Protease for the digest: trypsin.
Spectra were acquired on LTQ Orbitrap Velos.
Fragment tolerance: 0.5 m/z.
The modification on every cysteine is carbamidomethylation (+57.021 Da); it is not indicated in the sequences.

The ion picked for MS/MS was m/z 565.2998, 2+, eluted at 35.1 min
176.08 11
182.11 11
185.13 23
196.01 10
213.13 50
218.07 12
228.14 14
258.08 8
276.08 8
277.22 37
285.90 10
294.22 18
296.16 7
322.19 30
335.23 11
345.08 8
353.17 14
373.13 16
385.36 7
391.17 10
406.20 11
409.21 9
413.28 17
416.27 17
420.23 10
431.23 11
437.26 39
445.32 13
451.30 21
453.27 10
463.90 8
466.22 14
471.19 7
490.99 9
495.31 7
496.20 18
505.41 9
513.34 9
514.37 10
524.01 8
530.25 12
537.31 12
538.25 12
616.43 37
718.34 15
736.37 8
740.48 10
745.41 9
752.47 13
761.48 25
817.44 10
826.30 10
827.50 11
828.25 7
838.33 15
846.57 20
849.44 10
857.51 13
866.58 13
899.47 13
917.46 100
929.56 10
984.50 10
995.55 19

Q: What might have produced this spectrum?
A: VIAETPQSER
Estimated confidence: firm

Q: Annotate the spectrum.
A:
y3+ 391.17
y5+ 616.43
y7+ 846.57
y8+ 917.46
b2+ 213.13
b4+ 413.28
b5+ 514.37
b8+ 826.30
y7-H2O+ 828.25
y8-H2O+ 899.47
a2+ 185.13
a4+ 385.36

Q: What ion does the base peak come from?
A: At m/z 917.46: y8+, corresponding to the last 8 residues (AETPQSER), charge 1+.

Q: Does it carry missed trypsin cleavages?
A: Missed cleavages: none.